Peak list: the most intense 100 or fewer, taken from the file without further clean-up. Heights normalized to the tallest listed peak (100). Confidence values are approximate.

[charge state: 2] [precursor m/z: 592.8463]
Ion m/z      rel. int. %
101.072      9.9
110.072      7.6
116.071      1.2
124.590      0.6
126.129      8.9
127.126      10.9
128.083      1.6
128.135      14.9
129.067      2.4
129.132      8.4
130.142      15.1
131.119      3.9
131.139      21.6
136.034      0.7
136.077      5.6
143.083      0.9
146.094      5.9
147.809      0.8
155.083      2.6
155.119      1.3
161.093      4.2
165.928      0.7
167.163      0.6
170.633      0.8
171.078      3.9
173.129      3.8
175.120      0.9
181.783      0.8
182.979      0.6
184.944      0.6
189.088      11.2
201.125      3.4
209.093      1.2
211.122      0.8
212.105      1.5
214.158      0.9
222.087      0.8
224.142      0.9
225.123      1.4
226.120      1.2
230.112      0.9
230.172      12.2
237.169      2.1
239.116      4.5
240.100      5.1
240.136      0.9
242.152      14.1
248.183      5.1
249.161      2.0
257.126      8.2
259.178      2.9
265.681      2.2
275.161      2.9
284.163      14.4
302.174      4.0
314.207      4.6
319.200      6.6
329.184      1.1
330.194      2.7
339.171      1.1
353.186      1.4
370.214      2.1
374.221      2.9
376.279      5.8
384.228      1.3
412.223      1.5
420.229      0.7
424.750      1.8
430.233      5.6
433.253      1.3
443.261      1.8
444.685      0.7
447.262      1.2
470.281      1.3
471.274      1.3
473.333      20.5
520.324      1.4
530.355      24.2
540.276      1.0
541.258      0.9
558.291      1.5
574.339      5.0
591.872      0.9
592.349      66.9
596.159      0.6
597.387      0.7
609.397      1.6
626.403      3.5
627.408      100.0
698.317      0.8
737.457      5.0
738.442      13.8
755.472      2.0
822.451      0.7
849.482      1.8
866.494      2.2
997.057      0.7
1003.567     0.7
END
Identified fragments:
  376.279 y1
  473.333 y2
  530.355 y3
  627.408 y4
  314.207 y4++
  755.472 y5
  189.088 b2
  302.174 b3
  430.233 b4
  558.291 b5
  609.397 y4-H2O
  738.442 y5-NH3
  866.494 y6-NH3
  171.078 b2-H2O
  284.163 b3-H2O
  412.223 b4-H2O
  161.093 a2
  155.083 PG internal
  173.129 SL-CO internal
  201.125 SL internal
  214.158 LQ-CO internal
  226.120 QP internal
  242.152 LQ internal
  257.126 QQ internal
  329.184 SLQ internal
  370.214 LQQ internal
  101.072 immonium Q
  230.172 intact tag
  126.129 reporter
  127.126 reporter
  128.135 reporter
  129.132 reporter
  130.142 reporter
  131.139 reporter
Candidate sequences:
  TSLQQPGPK[TMT6plex]	confident
PTMs: a TMT 6/10/11-plex tag on K9; Calculated monoisotopic mass: 1183.6764 Da; Mass error: +1.4 ppm; Matched intensity: 66%; Bond coverage: 7 of 8; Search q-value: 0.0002; Species: Mus musculus; Observed mass: 1183.678 Da; Order not shown by the fragments: T1-S2

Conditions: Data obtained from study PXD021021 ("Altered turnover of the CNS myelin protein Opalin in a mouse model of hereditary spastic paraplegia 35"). The sample was sourced from Mus musculus. Sample conditions: material: brain myelin; mixed conditions: wild type and FA2H knockout at 6, 13 and 17 months. Enzymatic digestion was performed using trypsin. The experiment used LTQ Orbitrap Velos as its mass spectrometer. Processing: isotope clusters collapsed and converted to charge 1; other peaks left as measured.